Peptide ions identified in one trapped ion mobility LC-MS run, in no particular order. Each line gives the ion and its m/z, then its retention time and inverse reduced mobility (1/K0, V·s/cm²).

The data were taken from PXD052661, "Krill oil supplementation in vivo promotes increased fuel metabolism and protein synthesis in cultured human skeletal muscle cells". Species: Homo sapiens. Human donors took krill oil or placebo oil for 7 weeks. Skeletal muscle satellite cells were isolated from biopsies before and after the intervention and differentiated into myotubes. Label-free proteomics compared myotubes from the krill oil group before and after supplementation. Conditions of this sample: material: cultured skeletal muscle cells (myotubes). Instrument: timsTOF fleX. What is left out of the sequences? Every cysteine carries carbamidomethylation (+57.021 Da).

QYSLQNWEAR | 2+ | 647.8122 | 23.2 min | 0.864
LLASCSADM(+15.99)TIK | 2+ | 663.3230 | 16.6 min | 0.868
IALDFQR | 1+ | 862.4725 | 23.6 min | 1.233
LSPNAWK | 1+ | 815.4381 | 14.3 min | 1.189
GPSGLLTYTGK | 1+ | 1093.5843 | 21.7 min | 1.275
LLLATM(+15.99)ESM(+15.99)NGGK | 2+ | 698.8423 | 17.8 min | 0.899
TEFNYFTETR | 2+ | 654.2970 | 25.8 min | 0.885
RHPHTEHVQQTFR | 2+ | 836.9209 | 2.5 min | 0.974
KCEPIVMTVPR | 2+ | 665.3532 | 19.7 min | 0.861
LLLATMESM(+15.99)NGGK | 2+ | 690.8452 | 24.7 min | 0.898
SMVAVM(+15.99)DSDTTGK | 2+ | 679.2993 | 13.0 min | 0.866
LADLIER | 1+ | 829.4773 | 19.5 min | 1.210
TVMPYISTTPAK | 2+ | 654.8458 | 25.1 min | 0.864
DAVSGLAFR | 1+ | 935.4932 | 22.4 min | 1.263
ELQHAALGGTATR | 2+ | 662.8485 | 10.0 min | 0.867
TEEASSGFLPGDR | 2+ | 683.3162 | 20.1 min | 0.868
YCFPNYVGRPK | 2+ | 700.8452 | 20.6 min | 0.891
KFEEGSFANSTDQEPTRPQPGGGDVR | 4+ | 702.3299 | 16.7 min | 0.875
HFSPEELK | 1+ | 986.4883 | 12.6 min | 1.266
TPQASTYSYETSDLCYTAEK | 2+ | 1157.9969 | 24.6 min | 1.101
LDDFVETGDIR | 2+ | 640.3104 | 26.5 min | 0.852
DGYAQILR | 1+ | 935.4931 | 22.4 min | 1.269
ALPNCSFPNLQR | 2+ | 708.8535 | 26.6 min | 0.894
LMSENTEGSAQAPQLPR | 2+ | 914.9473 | 21.7 min | 0.996
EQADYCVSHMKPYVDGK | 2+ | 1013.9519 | 17.1 min | 1.031
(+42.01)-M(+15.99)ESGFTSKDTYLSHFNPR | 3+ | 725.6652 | 27.6 min | 0.894
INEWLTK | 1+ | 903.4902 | 19.4 min | 1.265
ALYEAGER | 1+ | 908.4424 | 10.3 min | 1.262
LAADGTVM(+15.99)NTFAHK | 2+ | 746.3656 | 15.8 min | 0.951
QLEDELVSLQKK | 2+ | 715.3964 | 23.9 min | 0.929
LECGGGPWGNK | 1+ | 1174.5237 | 14.6 min | 1.269
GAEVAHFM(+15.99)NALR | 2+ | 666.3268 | 17.2 min | 0.887